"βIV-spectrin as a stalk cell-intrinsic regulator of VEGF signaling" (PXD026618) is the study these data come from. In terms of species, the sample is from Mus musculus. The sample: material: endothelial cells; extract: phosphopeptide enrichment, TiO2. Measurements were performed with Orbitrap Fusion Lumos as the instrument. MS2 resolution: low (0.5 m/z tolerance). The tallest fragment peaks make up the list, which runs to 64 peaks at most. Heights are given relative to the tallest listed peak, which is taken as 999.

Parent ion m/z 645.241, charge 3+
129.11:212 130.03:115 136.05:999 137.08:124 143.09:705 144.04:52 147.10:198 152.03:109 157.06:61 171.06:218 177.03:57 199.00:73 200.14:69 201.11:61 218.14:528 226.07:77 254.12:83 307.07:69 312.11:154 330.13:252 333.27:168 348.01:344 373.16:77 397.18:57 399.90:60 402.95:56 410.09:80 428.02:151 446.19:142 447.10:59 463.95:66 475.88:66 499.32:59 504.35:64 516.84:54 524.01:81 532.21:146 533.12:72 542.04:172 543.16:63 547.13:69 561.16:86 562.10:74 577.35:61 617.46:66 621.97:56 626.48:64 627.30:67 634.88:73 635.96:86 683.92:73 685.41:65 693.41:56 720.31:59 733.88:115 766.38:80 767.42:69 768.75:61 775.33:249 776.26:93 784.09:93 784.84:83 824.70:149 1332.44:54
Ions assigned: a2 (143.09); y2 (218.14); b2 (171.06); y1-H2O (129.11); y1 (147.10); y3 (333.27); y4 (446.19); y5 (561.16); y11-H3PO4++ (634.88); y11++ (683.92); y12-H3PO4++ (685.41); y8++ (504.35); y10++ (626.48); y10-H3PO4++ (577.35); y13-H3PO4++ (768.75); y4 13C (447.10)
Candidates, best first:
* AVES[+79.9663]TDEDHQT[+79.9663]DLDAK, 0.90
* AVEST[+79.9663]DEDHQT[+79.9663]DLDAK, 0.05
Positional isomers that this scan does not fully resolve.
Modified residues: phosphorylation on S4 and phosphorylation on T11; Elemental formula: C71H114N20O39P2; Calculated monoisotopic mass: 1932.7027 Da; Matched intensity: 34%; Organism: Mus musculus; Precursor neutral mass: 1932.701 Da; Order not fixed by the main ion series: A1-V2, E3-T5, E7-D8, H9-T11